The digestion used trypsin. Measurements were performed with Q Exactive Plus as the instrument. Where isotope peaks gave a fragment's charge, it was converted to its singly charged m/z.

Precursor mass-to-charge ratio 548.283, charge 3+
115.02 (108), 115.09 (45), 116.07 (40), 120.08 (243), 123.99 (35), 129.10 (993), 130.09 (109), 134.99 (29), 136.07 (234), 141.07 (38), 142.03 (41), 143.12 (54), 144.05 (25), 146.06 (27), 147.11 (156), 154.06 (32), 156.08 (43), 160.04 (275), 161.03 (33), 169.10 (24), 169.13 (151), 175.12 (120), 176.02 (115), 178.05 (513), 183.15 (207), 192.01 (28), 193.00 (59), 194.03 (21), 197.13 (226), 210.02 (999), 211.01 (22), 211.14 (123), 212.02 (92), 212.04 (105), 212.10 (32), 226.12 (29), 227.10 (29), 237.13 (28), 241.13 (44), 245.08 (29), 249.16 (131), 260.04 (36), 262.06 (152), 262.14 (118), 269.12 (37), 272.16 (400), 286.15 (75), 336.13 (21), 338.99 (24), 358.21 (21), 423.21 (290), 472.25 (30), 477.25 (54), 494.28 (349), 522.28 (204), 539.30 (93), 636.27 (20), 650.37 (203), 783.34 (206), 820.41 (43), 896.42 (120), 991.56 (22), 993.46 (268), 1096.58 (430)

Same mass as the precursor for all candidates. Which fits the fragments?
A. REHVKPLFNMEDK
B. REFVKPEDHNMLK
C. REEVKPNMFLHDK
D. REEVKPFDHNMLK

Selected: A, REHVKPLFNMEDK. b and y ions matched to peaks: 10 for A, 2 for B, 3 for C and 2 for D.

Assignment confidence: very strong
Peaks accounted for:
mz,ion
147.11,y1+ +K
262.14,y2+ +D
636.27,y5+ +NME
783.34,y6+ +F
896.42,y7+ +L
993.46,y8+ +P
286.15,b2+ +RE
423.21,b3+ +H
522.28,b4+ +V
650.37,b5+ +K
129.10,y1-H2O+
130.09,y1-NH3+
269.12,b2-NH3+
494.28,a4+
358.21,int. PLF
472.25,int. PLFN
120.08,imm F